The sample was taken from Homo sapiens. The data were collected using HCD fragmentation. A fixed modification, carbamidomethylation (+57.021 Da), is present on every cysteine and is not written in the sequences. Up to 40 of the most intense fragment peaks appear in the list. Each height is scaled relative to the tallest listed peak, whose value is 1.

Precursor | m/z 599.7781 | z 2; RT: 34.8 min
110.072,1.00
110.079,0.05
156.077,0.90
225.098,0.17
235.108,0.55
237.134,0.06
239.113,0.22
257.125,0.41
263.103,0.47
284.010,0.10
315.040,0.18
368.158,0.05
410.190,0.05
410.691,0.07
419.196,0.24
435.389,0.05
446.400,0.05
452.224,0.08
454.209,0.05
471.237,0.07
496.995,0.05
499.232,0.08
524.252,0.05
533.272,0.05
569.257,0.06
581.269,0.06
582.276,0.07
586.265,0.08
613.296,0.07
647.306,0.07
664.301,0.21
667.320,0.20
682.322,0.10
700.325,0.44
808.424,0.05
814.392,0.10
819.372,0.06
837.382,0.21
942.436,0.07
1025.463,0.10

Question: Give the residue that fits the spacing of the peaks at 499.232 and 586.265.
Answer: The residue matching the gap of 87.033 is serine (S), residue mass 87.032.

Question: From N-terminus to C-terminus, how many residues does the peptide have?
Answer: 10 residues in total.

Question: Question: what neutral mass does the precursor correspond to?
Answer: Take the m/z, subtract 1.00728, multiply what remains by 2, and you get 1197.542 Da.

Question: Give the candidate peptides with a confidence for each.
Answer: DFVHSVQETH
Chance of being right: 0.99

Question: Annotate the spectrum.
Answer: 110.072 imm. H; 156.077 y1; 225.098 int HS; 235.108 a2; 237.134 int VH; 239.113 y2-H2O; 257.125 y2; 263.103 b2; 368.158 y3-H2O; 410.190 y7-H2O^2; 419.196 y7^2; 452.224 int HSVQ; 471.237 a4; 499.232 b4; 586.265 b5; 613.296 y5; 667.320 b6-H2O; 682.322 y6-H2O; 700.325 y6; 819.372 y7-H2O; 837.382 y7; 942.436 b8; 1025.463 b9-H2O